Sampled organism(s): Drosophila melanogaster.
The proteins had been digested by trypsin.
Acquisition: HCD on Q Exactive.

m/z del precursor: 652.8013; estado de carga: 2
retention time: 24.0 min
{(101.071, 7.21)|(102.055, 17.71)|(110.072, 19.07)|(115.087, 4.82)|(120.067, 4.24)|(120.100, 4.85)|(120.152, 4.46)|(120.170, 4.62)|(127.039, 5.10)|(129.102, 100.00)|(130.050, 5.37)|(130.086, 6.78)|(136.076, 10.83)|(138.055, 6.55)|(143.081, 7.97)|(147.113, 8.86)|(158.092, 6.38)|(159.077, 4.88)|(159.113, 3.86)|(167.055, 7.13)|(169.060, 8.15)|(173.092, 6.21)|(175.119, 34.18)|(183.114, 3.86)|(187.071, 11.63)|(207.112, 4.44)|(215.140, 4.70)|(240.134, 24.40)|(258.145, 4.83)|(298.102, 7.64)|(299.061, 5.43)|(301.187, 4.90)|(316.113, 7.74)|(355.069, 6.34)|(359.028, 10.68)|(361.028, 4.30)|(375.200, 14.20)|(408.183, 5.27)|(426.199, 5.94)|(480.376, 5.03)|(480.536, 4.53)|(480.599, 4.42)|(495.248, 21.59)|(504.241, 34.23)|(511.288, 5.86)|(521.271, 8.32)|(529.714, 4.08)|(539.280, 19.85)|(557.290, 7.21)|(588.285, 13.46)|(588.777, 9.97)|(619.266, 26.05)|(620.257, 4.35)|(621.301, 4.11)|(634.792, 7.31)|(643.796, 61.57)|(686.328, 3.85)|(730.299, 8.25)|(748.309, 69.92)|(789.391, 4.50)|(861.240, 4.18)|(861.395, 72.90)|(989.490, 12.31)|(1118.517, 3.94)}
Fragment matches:
  861.395 y_7
  748.309 y_6
  643.796 precursor-H2O^2+
  504.241 y_4
  175.119 y_1
  619.266 y_5
  240.134 int. EK-H2O
  495.248 y_8^2+
  539.280 b_5-H2O
  102.055 a_1
  375.200 y_3
  588.285 y_10^2+
  989.490 y_8
  187.071 b_2
  730.299 y_6-H2O
  169.060 b_2-H2O
  316.113 b_3
  298.102 b_3-H2O
  557.290 b_5
  158.092 y_1-NH3
  426.199 b_4-H2O
  159.077 a_2
  258.145 int. EK
  1118.517 y_9
  686.328 b_6
Best hit: EGEKLEDEAER (very high)
Chemical formula: C52H85N15O24
Error: -0.9 ppm
Matched intensity: 60%
Bond coverage: 9 of 10
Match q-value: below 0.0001
Source protein: IP09724p (Dmel\CG15877, Q9W019)
Position in protein: 247-257
Species: Drosophila melanogaster
Stretches of unproven order: A9-E10